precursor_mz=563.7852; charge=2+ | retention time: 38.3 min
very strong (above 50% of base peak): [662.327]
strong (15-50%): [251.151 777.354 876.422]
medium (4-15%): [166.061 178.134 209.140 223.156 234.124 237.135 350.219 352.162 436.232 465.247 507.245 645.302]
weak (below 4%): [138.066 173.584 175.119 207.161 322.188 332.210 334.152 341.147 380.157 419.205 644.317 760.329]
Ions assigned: 175.119 -> y1 | 322.188 -> y2 | 436.232 -> y3 | 662.327 -> y5 | 777.354 -> y6 | 876.422 -> y7 | 507.245 -> y8++ | 251.151 -> b2 | 350.219 -> b3 | 465.247 -> b4 | 419.205 -> y3-NH3 | 644.317 -> y5-H2O | 645.302 -> y5-NH3 | 760.329 -> y6-NH3 | 332.210 -> b3-H2O | 223.156 -> a2 | 209.140 -> int HV-CO | 237.135 -> int HV | 341.147 -> int PEN | 352.162 -> int HVD
Match: LHVDPENFR
Confidence: near certain
Modifications: none
Chemical formula: C50H75N15O15
Theoretical neutral mass: 1125.5567 Da
Mass error: -0.8 ppm
Matched intensity: 87%
Neutral mass: 1125.556 Da

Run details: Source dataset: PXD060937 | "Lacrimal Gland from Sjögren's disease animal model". The material is from Mus musculus. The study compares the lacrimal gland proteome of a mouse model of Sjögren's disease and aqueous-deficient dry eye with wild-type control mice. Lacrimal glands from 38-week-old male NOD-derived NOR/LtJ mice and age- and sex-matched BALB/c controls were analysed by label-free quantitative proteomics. The protease used was trypsin. Note that the data were acquired on Orbitrap Fusion ETD with HCD fragmentation.